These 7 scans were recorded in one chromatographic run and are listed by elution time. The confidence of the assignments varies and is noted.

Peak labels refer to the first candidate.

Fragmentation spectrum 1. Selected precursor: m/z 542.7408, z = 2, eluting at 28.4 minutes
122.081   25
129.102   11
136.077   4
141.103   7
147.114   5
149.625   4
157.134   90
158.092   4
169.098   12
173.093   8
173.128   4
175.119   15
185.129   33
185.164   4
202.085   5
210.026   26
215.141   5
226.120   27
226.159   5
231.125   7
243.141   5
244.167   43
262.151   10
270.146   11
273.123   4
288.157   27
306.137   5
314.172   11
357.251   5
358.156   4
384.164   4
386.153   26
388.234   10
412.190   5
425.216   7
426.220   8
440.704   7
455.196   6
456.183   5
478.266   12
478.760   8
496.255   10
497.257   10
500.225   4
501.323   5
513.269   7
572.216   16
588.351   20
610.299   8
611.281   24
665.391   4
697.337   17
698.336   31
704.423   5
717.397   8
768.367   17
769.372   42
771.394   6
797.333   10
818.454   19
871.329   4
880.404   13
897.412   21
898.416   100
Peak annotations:
y3 288.16
y5 513.27
y8 898.42
b4 412.19
b5 572.22
b7 797.33
y2-H2O 173.09
y3-H2O 270.15
y8-H2O 880.40
PQC[Carbamidomethyl] internal 386.15
Sequence: ADPQC[Carbamidomethyl]PQPAT
Conf.: 50%
Alternatives: -

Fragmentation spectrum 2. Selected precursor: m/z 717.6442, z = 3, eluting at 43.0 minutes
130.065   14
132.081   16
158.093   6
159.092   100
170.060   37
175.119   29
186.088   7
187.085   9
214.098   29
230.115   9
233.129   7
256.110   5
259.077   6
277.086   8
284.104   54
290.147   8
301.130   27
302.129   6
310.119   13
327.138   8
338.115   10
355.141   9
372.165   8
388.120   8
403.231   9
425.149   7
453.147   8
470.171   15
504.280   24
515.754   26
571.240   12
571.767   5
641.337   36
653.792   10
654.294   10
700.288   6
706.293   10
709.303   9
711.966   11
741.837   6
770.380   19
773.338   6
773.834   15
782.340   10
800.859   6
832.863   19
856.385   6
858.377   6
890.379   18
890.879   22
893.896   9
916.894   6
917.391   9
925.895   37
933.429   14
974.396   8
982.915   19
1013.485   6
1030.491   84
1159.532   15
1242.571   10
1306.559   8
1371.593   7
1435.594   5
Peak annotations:
y1 175.12
y3 403.23
y11 1306.56
b2 186.09
b13++ 700.29
b5-H2O 571.24
a2 158.09
precursor-NH3+++ 711.97
Sequence: GQC[Carbamidomethyl]RSANAED[Dehydrated]AQEFSDVER
Conf.: 10%
Alternatives: GQC[Carbamidomethyl]RSANAE[Dehydrated]DAQEFSDVER (prob. 10%); GQC[Carbamidomethyl]RSANAEDAQE[Dehydrated]FSDVER (prob. 10%); GQC[Carbamidomethyl]RS[Dehydrated]ANAEDAQEFSDVER (prob. 5%)
Positional isomers that this scan does not fully resolve.

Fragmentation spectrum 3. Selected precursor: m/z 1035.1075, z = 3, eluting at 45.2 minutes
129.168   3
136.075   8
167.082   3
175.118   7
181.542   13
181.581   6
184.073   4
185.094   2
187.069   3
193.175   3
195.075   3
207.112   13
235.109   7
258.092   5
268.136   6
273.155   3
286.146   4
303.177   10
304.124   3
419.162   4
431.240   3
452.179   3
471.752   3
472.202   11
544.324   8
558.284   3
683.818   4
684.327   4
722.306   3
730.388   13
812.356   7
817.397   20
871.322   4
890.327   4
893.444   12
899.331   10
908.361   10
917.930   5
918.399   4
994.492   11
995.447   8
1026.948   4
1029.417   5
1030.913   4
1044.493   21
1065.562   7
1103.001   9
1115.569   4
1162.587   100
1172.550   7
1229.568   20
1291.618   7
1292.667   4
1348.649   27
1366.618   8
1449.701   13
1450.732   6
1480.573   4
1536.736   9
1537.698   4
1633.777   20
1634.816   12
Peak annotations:
y1 175.12
y3 303.18
y5++ 273.16
y9 1044.49
y11 1172.55
y12 1229.57
y13 1366.62
y13++ 683.82
y15++ 812.36
y20++ 1103.00
b9 899.33
b14 1480.57
y3-NH3 286.15
precursor-NH3+++ 1029.42
Sequence: SGVGEC[Carbamidomethyl]GDHPC[Carbamidomethyl]LPNPC[Carbamidomethyl]HGGAPC[Carbamidomethyl]QNLEAGR
Conf.: 90%
Alternatives: -
Precursor error: +3.0 ppm
Share of listed intensity explained: 22%
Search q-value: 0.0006
Cleavage: one end was not made by the enzyme
Order not fixed by the main ion series: S1-H9, P10-N14, P15-C16, G19-A20, P21-N24, L25-E26, A27-G28

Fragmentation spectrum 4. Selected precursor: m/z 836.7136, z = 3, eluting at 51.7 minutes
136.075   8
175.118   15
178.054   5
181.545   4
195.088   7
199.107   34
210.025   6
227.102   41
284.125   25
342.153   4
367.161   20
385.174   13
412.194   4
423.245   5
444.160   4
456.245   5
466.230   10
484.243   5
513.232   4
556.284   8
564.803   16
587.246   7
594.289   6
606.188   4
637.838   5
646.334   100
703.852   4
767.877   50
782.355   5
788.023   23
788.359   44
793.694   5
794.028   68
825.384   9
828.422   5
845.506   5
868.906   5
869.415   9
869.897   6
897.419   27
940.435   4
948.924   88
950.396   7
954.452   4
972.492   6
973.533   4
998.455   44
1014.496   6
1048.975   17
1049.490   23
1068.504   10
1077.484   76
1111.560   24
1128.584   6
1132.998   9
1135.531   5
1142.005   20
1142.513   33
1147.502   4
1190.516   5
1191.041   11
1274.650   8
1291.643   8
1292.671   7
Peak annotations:
y1 175.12
y6++ 423.25
y9 1128.58
y9++ 564.80
y10 1291.64
y10++ 646.33
y11++ 703.85
y13++ 767.88
y14++ 825.38
y15++ 868.91
y16++ 897.42
y19++ 1077.48
y8-NH3 1014.50
y9-NH3 1111.56
y9-NH3++ 556.28
y10-NH3 1274.65
y19-H2O++ 1068.50
PEG internal 284.13
PEGT internal 385.17
PEGTV internal 484.24
Y immonium 136.08
y15++ M+1 869.42
Sequence: APEGTVC[Carbamidomethyl]GSDGADYPGEC[Carbamidomethyl]QLLRR
Conf.: 90%
Alternatives: -
Precursor error: +0.8 ppm
Share of listed intensity explained: 41%
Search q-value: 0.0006
Cleavage: one end was not made by the enzyme
Order not fixed by the main ion series: A1-G4, T5-C7, G11-A12, P15-E17, C18-R22

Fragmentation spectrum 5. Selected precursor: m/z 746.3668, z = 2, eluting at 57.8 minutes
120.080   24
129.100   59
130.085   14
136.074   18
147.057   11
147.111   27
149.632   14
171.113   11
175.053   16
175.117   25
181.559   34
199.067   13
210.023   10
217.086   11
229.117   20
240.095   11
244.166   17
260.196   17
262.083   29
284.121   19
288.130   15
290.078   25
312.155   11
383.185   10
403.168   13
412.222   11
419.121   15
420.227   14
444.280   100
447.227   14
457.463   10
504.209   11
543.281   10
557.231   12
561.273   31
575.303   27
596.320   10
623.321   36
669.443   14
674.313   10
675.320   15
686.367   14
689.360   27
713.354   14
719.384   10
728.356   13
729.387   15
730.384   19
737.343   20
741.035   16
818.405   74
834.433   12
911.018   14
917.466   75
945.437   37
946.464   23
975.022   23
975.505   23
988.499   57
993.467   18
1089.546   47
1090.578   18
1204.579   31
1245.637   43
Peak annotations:
y1 147.11
y2 260.20
y4 444.28
y6 689.36
y7 818.41
y8 917.47
y9 988.50
y10 1089.55
y11 1204.58
b2 175.05
b3 288.13
b4 403.17
b5 504.21
b7 674.31
y1-H2O 129.10
y1-NH3 130.09
b6-H2O 557.23
a2 147.06
precursor-H2O++ 737.34
Sequence: ACLDTAVENMPSLK
Conf.: 99%
Alternatives: -
Precursor error: +5.5 ppm
Share of listed intensity explained: 44%
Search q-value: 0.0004
Order not fixed by the main ion series: A1-C2, N9-M10, P11-S12

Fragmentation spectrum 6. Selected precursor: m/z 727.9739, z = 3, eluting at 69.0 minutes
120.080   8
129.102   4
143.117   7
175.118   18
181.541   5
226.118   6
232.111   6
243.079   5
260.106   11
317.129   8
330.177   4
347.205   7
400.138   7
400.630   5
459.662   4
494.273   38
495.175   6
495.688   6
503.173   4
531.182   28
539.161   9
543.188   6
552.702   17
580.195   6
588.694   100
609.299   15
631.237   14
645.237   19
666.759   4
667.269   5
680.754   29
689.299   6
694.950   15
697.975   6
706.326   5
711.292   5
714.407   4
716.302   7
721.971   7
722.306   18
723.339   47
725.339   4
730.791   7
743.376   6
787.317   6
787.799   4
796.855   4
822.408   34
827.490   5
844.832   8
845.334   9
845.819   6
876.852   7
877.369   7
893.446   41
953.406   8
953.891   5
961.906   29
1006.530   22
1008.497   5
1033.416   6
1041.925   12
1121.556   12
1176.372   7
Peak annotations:
y1 175.12
y3 347.21
y4 494.27
y5 609.30
y6 723.34
y7 822.41
y8 893.45
y9 1006.53
y10 1121.56
y15++ 876.85
y17++ 961.91
y18++ 1041.93
y18+++ 694.95
b2 260.11
b3 317.13
b10 1176.37
y3-NH3 330.18
y18-NH3++ 1033.42
a2 232.11
precursor-H2O+++ 721.97
precursor-NH3+++ 722.31
F immonium 120.08
Sequence: VC[Carbamidomethyl]GLC[Carbamidomethyl]GNFDDIAVNDFATR + a calcium ion in place of two protons (+37.947 Da) (site open)
Conf.: 90%
Alternatives: -

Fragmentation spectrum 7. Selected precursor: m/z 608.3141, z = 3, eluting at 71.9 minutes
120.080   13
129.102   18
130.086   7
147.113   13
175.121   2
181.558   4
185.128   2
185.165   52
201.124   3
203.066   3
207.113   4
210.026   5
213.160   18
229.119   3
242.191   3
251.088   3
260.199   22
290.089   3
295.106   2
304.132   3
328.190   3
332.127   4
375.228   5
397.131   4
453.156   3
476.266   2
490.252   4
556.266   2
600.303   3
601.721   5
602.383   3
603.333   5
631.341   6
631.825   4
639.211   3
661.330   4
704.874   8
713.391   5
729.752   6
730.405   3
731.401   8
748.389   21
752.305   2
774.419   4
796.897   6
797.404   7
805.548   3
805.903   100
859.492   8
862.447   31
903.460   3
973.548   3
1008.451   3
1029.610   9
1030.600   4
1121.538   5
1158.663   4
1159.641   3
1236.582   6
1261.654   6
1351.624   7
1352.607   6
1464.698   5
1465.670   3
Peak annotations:
y1 147.11
y2 260.20
y3 375.23
y4 490.25
y5 603.33
y6 731.40
y7 859.49
y9 1029.61
y10 1158.66
y11 1261.65
y11++ 631.34
y12++ 704.87
y13++ 748.39
y14++ 805.90
y15++ 862.45
b2 213.16
b3 328.19
y1-H2O 129.10
y1-NH3 130.09
y6-H2O 713.39
y14-H2O++ 796.90
a2 185.17
LD-CO internal 201.12
DS internal 203.07
LD internal 229.12
FC internal 251.09
F immonium 120.08
y14-H2O++ M+1 797.40
Sequence: VLDSFCEGLKQLDDLK
Conf.: 99%
Alternatives: -
Precursor error: +1.2 ppm
Share of listed intensity explained: 75%
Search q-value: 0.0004
Order not fixed by the main ion series: G8-L9

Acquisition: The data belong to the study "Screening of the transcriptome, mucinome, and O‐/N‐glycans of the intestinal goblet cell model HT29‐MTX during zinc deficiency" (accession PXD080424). Sample: Homo sapiens. Digestion of the proteins employed trypsin. Fragment spectra were generated by HCD and measured on Orbitrap Eclipse.